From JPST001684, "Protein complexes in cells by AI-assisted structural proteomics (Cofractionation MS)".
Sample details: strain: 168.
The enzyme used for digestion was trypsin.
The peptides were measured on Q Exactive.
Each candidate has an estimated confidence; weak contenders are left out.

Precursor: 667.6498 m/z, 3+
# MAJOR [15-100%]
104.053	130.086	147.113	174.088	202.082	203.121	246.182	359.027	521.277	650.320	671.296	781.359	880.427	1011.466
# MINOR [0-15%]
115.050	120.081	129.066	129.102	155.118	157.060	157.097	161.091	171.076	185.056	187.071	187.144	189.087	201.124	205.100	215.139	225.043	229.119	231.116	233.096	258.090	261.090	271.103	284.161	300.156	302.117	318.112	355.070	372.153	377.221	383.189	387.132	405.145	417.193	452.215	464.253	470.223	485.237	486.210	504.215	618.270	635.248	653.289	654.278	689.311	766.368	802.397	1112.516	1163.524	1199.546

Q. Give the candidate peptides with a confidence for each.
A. NSSTIDALSTMVMEGSMVK 99%

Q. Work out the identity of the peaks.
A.
y1 +K	147.11
y2 +V	246.18
y3 +M	377.22
y4 +S	464.25
y5 +G	521.28
y6 +E	650.32
y7 +M	781.36
y8 +V	880.43
y9 +M	1011.47
y10 +T	1112.52
y11 +S	1199.55
b2 +NS	202.08
b6	618.27
b7 +A	689.31
b8 +L	802.40
y1-H2O	129.10
y1-NH3	130.09
b2-NH3	185.06
b3-H2O	271.10
b4-H2O	372.15
b5-H2O	485.24
b7-H2O	671.30
a2	174.09
int ST-CO	161.09
int ST-H2O	171.08
int DA	187.07
int TI-CO	187.14
int ST	189.09
int LS	201.12
int MV-CO	203.12
int TM-CO	205.10
int TI	215.14
int ID	229.12
int MV	231.12
int TM	233.10
int ME	261.09
int IDA	300.16
int MEG	318.11
int MEGS	405.15
imm. M	104.05

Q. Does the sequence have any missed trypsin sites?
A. No, none.

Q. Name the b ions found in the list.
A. b2, b6, b7 and b8.

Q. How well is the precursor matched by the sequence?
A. The calculated m/z is 667.6494, so the error is +0.6 ppm.

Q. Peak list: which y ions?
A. y1, y2, y3, y4, y5, y6, y7, y8, y9, y10 and y11.